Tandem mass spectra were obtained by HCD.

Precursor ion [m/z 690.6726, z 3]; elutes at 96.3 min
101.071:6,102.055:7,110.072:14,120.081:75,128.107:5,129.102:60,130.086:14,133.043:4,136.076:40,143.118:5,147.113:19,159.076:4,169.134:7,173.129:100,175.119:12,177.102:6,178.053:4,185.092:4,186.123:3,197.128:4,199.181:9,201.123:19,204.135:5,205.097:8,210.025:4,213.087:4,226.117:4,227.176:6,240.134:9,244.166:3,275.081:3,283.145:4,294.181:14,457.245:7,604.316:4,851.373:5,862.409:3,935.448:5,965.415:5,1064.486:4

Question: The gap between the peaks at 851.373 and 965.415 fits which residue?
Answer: The residue matching the gap of 114.042 is asparagine (N), residue mass 114.043.

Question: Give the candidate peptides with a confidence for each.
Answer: SIFGTEKDKVNC(+57.02)SFYFK
Probability: 99%

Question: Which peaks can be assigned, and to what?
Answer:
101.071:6 [?],102.055:7 [imm(E)],110.072:14 [?],120.081:75 [imm(F)],128.107:5 [?],129.102:60 [y1-H2O],130.086:14 [y1-NH3],133.043:4 [imm(C(cam))],136.076:40 [imm(Y)],143.118:5 [?],147.113:19 [y1],159.076:4 [internal-GT],169.134:7 [?],173.129:100 [a2],175.119:12 [?],177.102:6 [internal-FG-CO],178.053:4 [?],185.092:4 [?],186.123:3 [?],197.128:4 [?],199.181:9 [?],201.123:19 [b2],204.135:5 [?],205.097:8 [internal-FG],210.025:4 [?],213.087:4 [?],226.117:4 [?],227.176:6 [?],240.134:9 [?],244.166:3 [?],275.081:3 [internal-NC(+57.02)],283.145:4 [?],294.181:14 [y2],457.245:7 [y3],604.316:4 [y4],851.373:5 [y6],862.409:3 [?],935.448:5 [y15^2+],965.415:5 [y7],1064.486:4 [y8]